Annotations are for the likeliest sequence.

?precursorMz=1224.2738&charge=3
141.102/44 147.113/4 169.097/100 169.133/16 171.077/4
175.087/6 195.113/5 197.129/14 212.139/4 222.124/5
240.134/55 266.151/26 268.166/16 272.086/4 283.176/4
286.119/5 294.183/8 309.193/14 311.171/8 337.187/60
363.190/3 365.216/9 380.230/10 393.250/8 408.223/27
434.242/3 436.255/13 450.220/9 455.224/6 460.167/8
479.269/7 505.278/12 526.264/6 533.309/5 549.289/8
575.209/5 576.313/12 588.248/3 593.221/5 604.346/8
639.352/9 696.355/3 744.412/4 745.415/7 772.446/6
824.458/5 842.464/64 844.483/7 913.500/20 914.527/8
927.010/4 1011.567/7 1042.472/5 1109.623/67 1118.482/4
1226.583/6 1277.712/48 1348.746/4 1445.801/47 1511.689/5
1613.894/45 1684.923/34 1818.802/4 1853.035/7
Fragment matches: {"PA-CO internal": 141.102, "y(1)": 147.113, "PA internal": 169.097, "PV-CO internal": 169.133, "PP internal": 195.113, "PV internal": 197.129, "APA internal": 240.134, "PAP internal": 266.151, "APV internal": 268.166, "b(3)-H2O": 272.086, "PPV internal": 294.183, "APAA internal": 311.171, "PAAP internal": 337.187, "y(3)": 363.190, "PAPV internal": 365.216, "PPVV internal": 393.250, "PAAPA internal": 408.223, "PAPAP internal": 434.242, "PAPVA internal": 436.255, "y(4)": 450.220, "PATAN internal": 455.224, "PAAPAP internal": 505.278, "PATANA internal": 526.264, "PAPAPV internal": 533.309, "y(5)": 549.289, "b(5)-H2O": 575.209, "b(5)": 593.221, "y(7)": 745.415, "y(8)-H2O": 824.458, "y(8)": 842.464, "y(9)": 913.500, "y(20)++": 927.010, "y(11)": 1109.623, "b(11)": 1118.482, "y(13)": 1277.712, "y(14)": 1348.746, "y(15)": 1445.801, "y(17)": 1613.894, "y(18)": 1684.923, "b(18)": 1818.802, "y(20)": 1853.035}
Likeliest peptide: DSSW[Oxidation]TPATANALC[Carbamidomethyl]DGALAPAAPAPAPAPVAPPVVSSEK
ID confidence: 40%
Could also be: other - 60%

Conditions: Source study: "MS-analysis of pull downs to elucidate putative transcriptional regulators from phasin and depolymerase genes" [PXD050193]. The analysed material came from Cupriavidus necator H16. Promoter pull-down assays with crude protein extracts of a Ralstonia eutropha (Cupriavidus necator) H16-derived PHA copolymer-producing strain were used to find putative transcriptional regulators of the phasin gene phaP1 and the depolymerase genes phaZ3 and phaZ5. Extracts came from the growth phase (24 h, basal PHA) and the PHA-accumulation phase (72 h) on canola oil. Sample conditions: strain: Re2058/pCB113 (derived from H16); material: promoter pull-down eluate from crude protein extract; medium: mineral salts medium with canola oil and urea; treatment: promoter DNA pull-down. Cleaved with trypsin. Acquired on Q Exactive HF. Fragment peaks have been charge-reduced to 1+ wherever their charge could be determined.